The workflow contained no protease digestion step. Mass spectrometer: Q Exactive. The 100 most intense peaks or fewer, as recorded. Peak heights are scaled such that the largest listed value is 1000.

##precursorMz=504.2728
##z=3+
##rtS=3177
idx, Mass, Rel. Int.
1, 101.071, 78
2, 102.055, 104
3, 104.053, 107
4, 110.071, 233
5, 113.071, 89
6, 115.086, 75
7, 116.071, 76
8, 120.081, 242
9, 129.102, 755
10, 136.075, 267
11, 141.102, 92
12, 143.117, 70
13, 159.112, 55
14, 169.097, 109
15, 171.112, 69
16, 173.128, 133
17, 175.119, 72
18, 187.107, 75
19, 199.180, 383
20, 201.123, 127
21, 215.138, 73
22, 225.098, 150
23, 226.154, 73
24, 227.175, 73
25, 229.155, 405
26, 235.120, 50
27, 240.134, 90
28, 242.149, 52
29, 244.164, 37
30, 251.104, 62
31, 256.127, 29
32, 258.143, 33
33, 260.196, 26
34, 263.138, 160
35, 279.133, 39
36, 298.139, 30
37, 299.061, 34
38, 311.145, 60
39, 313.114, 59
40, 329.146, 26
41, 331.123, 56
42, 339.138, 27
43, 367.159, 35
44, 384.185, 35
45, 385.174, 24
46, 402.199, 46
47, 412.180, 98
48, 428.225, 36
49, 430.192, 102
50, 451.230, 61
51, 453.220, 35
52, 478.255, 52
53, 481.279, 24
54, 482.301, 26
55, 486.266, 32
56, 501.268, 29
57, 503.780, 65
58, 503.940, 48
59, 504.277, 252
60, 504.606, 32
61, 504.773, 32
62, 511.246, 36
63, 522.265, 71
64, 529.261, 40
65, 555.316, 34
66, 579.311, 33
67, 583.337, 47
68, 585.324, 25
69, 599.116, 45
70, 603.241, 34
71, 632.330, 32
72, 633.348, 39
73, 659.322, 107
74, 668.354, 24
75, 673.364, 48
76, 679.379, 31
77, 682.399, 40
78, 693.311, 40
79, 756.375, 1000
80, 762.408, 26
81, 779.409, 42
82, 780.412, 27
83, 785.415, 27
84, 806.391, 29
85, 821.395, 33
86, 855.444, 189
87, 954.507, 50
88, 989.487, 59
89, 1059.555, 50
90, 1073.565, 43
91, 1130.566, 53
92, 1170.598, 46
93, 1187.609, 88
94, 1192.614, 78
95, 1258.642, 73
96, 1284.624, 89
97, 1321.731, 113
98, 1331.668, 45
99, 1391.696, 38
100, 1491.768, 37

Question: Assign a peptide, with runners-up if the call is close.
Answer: IIGGDTVVPHSRPY, near certain, 99%

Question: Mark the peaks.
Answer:
| m/z | ion |
|---|---|
| 756.375 | y6 |
| 199.180 | a2 |
| 136.075 | imm Y |
| 110.071 | imm H |
| 855.444 | y7 |
| 659.322 | y5 |
| 1284.624 | y12 |
| 227.175 | b2 |
| 522.265 | y4 |
| 331.123 | int. GGDT |
| 954.507 | y8 |
| 279.133 | y2 |
| 428.225 | y7 2+ |
| 486.266 | b10-H2O 2+ |

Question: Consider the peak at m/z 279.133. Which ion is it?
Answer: That's y2 at m/z 279.133, in other words the last 2 residues (PY), charge 1+.

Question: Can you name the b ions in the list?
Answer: b2.

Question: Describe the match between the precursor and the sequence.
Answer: Compared with the calculated m/z (504.2719), the error amounts to +1.7 ppm.